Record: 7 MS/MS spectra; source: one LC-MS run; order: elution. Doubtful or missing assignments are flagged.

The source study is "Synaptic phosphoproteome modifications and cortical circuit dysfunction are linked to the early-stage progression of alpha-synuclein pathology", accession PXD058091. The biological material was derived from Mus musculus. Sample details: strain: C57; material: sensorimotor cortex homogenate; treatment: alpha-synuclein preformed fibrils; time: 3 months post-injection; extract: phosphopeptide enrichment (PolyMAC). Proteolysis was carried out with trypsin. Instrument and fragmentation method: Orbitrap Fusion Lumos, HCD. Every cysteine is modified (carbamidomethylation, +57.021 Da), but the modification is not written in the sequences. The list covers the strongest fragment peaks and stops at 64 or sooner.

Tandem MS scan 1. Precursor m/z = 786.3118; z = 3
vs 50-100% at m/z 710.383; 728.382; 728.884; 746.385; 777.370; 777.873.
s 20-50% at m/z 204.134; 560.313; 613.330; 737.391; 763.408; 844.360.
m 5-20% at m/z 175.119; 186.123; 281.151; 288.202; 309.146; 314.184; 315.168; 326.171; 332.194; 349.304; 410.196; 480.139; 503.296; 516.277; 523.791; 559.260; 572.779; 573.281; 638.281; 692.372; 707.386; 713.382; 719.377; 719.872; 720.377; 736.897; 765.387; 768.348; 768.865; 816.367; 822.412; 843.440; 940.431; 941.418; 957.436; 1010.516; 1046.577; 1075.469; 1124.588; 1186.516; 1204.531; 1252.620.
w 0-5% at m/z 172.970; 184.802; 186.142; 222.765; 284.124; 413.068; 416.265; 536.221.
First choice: QREQQDTAES(+79.97)S(+79.97)DDFGSQLR
ID confidence: likely, 80%
Alternative assignments: QREQQDT(+79.97)AES(+79.97)SDDFGSQLR [unlikely, 5%]
The site of the modification is ambiguous.
Source protein: Protein bassoon (Bsn, O88737)
Organism: Mus musculus
Fragment annotation under the best match: y1 175.119, y2 288.202, y3 416.265, y4 503.296, y5 560.313, y6 707.386, y7 822.412, b8 957.436

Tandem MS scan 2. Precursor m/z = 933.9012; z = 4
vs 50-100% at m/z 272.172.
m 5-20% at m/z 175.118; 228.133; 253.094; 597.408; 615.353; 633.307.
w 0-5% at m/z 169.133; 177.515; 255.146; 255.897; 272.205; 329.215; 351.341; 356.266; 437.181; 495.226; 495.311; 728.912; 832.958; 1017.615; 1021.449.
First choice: KKVQIPVSHPDPEPVS(+79.97)DNEDDS(+79.97)YDEEVHDPR
ID confidence: unlikely, 25%
Alternative assignments: KKVQIPVSHPDPEPVS(+79.97)DNEDDSY(+79.97)DEEVHDPR [unlikely, 15%]; KKVQIPVSHPDPEPVSDNEDDS(+79.97)Y(+79.97)DEEVHDPR [unlikely, 15%]
The site of the modification is ambiguous.
Fragment annotation under the best match: y1 175.118, y2 272.172, b3 356.266, b5 597.408, b9 1017.615, b11^2 615.353, y2-NH3 255.146, int VQ 228.133, int HD 253.094

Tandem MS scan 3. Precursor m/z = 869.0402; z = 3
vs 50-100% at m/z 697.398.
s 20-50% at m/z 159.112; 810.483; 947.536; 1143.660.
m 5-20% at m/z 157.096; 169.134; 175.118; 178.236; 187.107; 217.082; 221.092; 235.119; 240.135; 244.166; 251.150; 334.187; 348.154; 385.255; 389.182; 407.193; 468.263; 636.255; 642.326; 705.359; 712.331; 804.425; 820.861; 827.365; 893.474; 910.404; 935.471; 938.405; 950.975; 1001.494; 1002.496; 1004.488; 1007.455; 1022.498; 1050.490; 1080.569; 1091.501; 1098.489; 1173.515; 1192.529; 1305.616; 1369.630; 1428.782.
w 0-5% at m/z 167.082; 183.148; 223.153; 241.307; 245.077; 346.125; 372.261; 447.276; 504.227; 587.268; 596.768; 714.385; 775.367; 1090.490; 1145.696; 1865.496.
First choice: VPHLEEVMSPVTT(+79.97)PT(+79.97)DEDVGHR
ID confidence: likely, 80%
Alternative assignments: VPHLEEVMSPVT(+79.97)TPT(+79.97)DEDVGHR [unlikely, 15%]
The site of the modification is ambiguous.
Source protein: Protein Aster-B (Gramd1b, Q80TI0)
Organism: Mus musculus
Fragment annotation under the best match: y1 175.118, y4 468.263, y6 712.331, y7 827.365, b3 334.187, b4 447.276, b6 705.359, b7 804.425, b8 935.471, b9 1022.498, y6-NH3^2 348.154, y8-H3PO4 910.404, y9-H3PO4 1007.455, y9-H3PO4^2 504.227, b9-H2O 1004.488, b20-H3PO4^2 1098.489, a2 169.134

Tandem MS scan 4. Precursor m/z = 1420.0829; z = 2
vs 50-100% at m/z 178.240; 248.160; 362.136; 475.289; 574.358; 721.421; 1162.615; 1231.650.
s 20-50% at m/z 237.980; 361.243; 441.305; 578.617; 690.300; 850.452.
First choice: DVM(+15.99)SDETNNEETES(+79.97)PSQEFVNITK
ID confidence: likely, 70%
Alternative assignments: DVM(+15.99)SDETNNEET(+79.97)ESPSQEFVNITK [unlikely, 10%]; DVM(+15.99)S(+79.97)DETNNEETESPSQEFVNITK [unlikely, 5%]
The site of the modification is ambiguous.
Source protein: Microtubule-associated protein 1B (Map1b, P14873)
Organism: Mus musculus
Fragment annotation under the best match: y2 248.160, y3 361.243, y4 475.289, y5 574.358, y6 721.421, y7 850.452, y10 1162.615, b3 362.136, y11-H3PO4 1231.650

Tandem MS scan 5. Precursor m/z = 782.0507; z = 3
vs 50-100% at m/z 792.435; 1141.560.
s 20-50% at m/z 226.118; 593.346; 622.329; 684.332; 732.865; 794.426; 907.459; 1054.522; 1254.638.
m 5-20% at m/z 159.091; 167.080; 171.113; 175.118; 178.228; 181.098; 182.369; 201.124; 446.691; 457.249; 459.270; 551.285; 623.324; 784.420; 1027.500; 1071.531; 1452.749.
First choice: NS(+79.97)SKGLPQPTISFDGIYANVR
ID confidence: possible, 50%
Alternative assignments: NSS(+79.97)KGLPQPTISFDGIYANVR [possible, 40%]
The site of the modification is ambiguous.
Source protein: Ataxin-2 (Atxn2, O70305)
Organism: Mus musculus
Fragment annotation under the best match: y1 175.118, y4 459.270, y5 622.329, y7 792.435, y8 907.459, y9 1054.522, y10 1141.560, y11 1254.638, y13 1452.749, b8^2 446.691, b8-H3PO4 794.426, int GL 171.113, int IS 201.124, int PQ 226.118

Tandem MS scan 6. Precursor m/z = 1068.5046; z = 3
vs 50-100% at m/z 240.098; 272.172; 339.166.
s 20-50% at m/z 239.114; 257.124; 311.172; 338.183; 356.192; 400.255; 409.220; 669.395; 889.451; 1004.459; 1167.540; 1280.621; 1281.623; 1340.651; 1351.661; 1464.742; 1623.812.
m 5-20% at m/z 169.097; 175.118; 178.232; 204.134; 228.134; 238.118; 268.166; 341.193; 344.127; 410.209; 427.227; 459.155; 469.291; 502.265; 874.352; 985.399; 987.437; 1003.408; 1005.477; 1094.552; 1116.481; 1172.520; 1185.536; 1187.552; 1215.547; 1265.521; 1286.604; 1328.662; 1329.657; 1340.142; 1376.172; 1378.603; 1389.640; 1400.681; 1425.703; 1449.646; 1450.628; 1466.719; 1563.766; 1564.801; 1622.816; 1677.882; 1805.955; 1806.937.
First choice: QQVAPMDDETGKELVLALYDYQEKS(+79.97)PR
ID confidence: confident, 99%
Calculated mass: 3202.4894 Da
Bond coverage: 9 of 26
Source protein: Spectrin alpha chain, non-erythrocytic 1 (Sptan1, P16546)
Organism: Mus musculus
Fragment annotation: y1 175.118, y2 272.172, y7 987.437, y9 1265.521, y10 1378.603, y11 1449.646, b2 257.124, b3 356.192, b4 427.227, y3-H3PO4 341.193, y4-H3PO4 469.291, y7-H3PO4 889.451, y9-H3PO4 1167.540, y10-H3PO4 1280.621, y11-H3PO4 1351.661, y12-H3PO4 1464.742, y15-H3PO4 1805.955, y23-H3PO4^2 1340.142, b2-H2O 239.114, b2-NH3 240.098, b3-H2O 338.183, b3-NH3 339.166, b4-H2O 409.220, int AP 169.097, int QV 228.134, int VAP 268.166, int PMD 344.127, int PMDD 459.155, y10-H3PO4 M+1 1281.623

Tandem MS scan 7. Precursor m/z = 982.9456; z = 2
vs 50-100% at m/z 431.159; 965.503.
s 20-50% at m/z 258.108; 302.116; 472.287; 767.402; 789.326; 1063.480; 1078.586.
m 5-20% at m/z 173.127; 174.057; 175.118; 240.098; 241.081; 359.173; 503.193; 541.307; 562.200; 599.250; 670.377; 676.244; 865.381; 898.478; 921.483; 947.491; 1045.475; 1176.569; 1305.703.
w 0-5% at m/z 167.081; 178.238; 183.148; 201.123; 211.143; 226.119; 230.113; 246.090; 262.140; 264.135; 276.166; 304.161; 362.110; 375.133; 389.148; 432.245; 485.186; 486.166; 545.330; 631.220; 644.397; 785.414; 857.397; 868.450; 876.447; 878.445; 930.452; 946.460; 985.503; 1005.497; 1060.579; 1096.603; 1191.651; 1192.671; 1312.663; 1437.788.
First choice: (+42.01)-MQEMNLLPTPES(+79.97)PVTR
ID confidence: confident, 99%
Calculated mass: 1963.8785 Da
Bond coverage: 11 of 15
Source protein: 26S proteasome regulatory subunit 6A (Psmc3, O88685)
Organism: Mus musculus
Fragment annotation: y1 175.118, y2 276.166, y4 472.287, y7 865.381, y9 1063.480, y10 1176.569, b1 174.057, b2 302.116, b3 431.159, b4 562.200, b5 676.244, b6 789.326, y5-H3PO4 541.307, y7-H3PO4 767.402, y8-H3PO4 868.450, y9-H3PO4 965.503, y9-H2O 1045.475, y10-H3PO4 1078.586, y12-H3PO4 1305.703, int VT-CO 173.127, int LP-CO 183.148, int VT 201.123, int LP 211.143, int QE-CO 230.113, int QE-H2O 240.098, int MN 246.090, int QE 258.108, int MNL 359.173, int EMN 375.133, int QEM 389.148, int QEMN 503.193